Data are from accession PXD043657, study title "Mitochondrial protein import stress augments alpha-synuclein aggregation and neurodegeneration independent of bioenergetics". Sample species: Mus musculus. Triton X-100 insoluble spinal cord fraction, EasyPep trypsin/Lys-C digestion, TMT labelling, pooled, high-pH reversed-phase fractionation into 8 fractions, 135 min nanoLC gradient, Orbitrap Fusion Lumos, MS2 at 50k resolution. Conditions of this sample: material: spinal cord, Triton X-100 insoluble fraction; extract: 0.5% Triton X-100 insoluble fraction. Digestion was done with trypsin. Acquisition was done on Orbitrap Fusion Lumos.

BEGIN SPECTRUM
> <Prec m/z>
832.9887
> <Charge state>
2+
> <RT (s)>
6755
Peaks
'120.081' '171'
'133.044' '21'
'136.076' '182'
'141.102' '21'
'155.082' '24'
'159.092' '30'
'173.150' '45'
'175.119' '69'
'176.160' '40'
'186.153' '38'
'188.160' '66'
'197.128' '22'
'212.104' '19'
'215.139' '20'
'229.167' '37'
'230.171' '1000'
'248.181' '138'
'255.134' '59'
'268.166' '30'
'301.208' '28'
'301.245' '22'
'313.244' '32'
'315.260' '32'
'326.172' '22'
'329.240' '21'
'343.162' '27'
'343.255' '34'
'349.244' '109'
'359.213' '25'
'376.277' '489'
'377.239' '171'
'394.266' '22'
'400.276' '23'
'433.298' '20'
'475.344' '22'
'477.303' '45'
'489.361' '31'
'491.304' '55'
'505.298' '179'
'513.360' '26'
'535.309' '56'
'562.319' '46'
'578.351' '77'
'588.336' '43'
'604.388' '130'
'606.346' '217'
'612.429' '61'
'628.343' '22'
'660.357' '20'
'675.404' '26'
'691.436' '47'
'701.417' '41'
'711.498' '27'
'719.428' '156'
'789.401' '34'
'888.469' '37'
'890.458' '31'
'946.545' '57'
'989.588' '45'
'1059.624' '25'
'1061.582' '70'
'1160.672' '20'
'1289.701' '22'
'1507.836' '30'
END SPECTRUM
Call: (+229.16)-FQTLINDLDK(+229.16)
Probability correct: 99%
Next best: none found
Modified residues: a TMT 6/10/11-plex tag on the N-terminus and a TMT 6/10/11-plex tag on K10
Elemental formula: C70[13C]8H127N15[15N]2O22
Theoretical neutral mass: 1663.9551 Da
Intensity explained: 65%
Protein match: Disheveled-associated activator of morphogenesis 1 (Daam1, Q8BPM0)
Observed mass: 1663.963 Da
Peak annotations: y1 at 376.277, y2 at 491.304, y3 at 604.388, y7 at 1059.624, y8 at 1160.672, b1 at 377.239, b2 at 505.298, b3 at 606.346, b4 at 719.428, b7 at 1061.582, b9 at 1289.701, b3-H2O at 588.336, b4-H2O at 701.417, a1 at 349.244, a2 at 477.303, a3 at 578.351, a4 at 691.436, int TL-H2O at 197.128, int TL at 215.139, int IND at 343.162, imm F at 120.081, whole tag at 230.171